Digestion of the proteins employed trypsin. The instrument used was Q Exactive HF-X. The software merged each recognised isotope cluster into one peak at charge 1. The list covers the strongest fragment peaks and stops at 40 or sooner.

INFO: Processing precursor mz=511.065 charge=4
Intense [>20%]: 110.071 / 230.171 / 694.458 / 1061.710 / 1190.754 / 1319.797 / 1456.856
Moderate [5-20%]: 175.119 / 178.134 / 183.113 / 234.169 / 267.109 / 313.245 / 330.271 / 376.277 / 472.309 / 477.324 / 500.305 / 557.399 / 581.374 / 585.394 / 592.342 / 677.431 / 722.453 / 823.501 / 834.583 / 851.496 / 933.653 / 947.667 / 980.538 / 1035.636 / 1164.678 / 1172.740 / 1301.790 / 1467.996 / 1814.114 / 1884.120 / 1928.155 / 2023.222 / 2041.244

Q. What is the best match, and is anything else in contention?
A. LNK[+229.1629]HEENLK[+229.1629]TK[+229.1629] - secure, 99%

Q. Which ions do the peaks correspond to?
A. imm. H at 110.07; intact tag at 230.17; HE internal at 267.11; y1 at 376.28; NK[+229.1629] internal at 472.31; y2 at 477.32; a3 at 557.40; b3 at 585.39; a4 at 694.46; b4 at 722.45; a5 at 823.50; y3 at 834.58; b5 at 851.50; y4 at 947.67; b6 at 980.54; y5 at 1061.71; y6-H2O at 1172.74; y6 at 1190.75; y7-H2O at 1301.79; y7 at 1319.80; y8 at 1456.86; y9 at 1814.11; y10 at 1928.16; p at 2041.24